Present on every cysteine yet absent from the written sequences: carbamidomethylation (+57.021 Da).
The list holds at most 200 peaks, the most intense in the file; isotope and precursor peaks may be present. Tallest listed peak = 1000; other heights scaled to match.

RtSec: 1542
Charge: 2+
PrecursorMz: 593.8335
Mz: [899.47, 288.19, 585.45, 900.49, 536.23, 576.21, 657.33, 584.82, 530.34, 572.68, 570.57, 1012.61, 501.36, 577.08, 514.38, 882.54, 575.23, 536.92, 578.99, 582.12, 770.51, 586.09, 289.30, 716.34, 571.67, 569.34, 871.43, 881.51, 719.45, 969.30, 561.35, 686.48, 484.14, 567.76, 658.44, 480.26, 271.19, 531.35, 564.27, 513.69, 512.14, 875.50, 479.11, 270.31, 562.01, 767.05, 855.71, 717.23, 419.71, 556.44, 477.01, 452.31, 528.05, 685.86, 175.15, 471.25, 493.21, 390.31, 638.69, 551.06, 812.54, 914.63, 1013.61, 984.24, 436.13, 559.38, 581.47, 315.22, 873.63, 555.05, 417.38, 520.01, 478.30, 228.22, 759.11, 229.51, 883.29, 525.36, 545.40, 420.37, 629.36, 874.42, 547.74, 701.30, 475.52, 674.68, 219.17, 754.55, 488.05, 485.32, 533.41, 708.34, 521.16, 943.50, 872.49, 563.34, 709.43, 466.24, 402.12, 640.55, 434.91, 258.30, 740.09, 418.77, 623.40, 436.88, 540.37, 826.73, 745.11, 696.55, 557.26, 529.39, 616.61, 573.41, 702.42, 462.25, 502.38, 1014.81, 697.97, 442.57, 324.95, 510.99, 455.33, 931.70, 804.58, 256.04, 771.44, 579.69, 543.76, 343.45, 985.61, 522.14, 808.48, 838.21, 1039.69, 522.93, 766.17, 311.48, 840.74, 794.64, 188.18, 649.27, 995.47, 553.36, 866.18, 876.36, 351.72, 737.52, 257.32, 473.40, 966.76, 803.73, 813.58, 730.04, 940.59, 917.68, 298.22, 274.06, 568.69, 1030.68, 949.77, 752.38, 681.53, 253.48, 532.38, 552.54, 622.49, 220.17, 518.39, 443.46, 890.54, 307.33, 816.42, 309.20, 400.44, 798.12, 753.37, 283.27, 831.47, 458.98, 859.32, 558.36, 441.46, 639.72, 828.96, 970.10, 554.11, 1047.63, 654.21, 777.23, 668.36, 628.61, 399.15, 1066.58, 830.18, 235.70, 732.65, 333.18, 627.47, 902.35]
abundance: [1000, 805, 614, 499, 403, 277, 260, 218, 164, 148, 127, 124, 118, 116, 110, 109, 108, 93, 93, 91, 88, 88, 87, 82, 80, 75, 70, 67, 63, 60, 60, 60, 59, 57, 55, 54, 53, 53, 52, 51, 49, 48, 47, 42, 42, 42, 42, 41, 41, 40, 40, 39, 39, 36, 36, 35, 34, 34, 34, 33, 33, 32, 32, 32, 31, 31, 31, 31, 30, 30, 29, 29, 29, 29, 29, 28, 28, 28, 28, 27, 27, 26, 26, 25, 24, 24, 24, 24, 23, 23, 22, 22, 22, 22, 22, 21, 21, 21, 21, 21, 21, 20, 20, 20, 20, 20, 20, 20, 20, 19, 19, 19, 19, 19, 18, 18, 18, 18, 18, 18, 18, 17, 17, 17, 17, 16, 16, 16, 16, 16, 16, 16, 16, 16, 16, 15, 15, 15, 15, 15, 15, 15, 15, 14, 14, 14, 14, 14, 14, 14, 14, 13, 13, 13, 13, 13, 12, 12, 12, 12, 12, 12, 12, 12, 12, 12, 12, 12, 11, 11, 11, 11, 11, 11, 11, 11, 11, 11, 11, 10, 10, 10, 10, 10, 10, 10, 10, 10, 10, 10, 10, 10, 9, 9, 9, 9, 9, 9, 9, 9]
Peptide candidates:
  NSLRGELELR: 99%
Mods: none
Elemental formula: C49H87N17O17
Error: +4.9 ppm
Backbone bonds with an ion: 7 of 9
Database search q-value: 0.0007
Taxon: Trypanosoma brucei
Residues whose order the peaks leave open: S2-L3, G5-E6
Peak identities: 175.15 = y1, 288.19 = y2, 417.38 = y3, 530.34 = y4, 716.34 = y6, 536.92 = y9++, 315.22 = b3, 471.25 = b4, 657.33 = b6, 770.51 = b7, 899.47 = b8, 1012.61 = b9, 271.19 = y2-NH3, 881.51 = b8-H2O, 882.54 = b8-NH3, 584.82 = prec-H2O++, 531.35 = y4 isotope, 658.44 = b6 isotope, 717.23 = y6 isotope, 771.44 = b7 isotope, 900.49 = b8 isotope, 1013.61 = b9 isotope

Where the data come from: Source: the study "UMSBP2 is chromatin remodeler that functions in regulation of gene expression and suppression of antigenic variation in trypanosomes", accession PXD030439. The analysed material came from Trypanosoma brucei. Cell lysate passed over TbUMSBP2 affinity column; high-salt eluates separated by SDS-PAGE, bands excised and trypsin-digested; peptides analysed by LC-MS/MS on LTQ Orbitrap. Experimental condition: material: cell lysate; treatment: affinity pull-down with TbUMSBP2 bait; extract: high-salt eluate, SDS-PAGE gel band, tryptic digest. Cleavage enzyme: trypsin. Mass spectrometer: LTQ Orbitrap. Fragmentation method: CID. Fragment m/z values are accurate only to about 0.5.